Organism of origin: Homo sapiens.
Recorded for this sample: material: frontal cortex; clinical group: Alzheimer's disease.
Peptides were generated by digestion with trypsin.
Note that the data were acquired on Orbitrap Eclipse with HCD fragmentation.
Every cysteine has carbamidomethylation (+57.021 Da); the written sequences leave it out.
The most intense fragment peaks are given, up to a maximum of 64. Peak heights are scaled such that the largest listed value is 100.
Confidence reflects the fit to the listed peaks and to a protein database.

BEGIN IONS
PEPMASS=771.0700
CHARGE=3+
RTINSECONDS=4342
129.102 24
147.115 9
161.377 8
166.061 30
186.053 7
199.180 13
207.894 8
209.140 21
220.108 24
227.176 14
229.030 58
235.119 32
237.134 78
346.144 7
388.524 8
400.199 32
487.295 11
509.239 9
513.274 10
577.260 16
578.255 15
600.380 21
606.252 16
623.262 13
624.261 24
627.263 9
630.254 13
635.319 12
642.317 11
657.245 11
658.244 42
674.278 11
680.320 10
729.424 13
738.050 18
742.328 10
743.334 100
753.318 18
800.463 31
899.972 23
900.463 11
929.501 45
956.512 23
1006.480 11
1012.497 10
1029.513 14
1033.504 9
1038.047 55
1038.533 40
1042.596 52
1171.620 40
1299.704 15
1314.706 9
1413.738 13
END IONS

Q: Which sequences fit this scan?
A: VHYLEQQNKEIEAEIQALR
Assignment confidence: confident
Other contenders: none found

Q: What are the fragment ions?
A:
209.140,a2
237.134,b2
400.199,b3
487.295,y4
513.274,b4
600.380,y5
635.319,b10 2+
642.317,b5
729.424,y6
738.050,y18 3+
800.463,y7
899.972,y15 2+
929.501,y8
956.512,y16 2+
1012.497,b8
1029.513,y17-NH3 2+
1038.047,y17 2+
1042.596,y9
1171.620,y10
1299.704,y11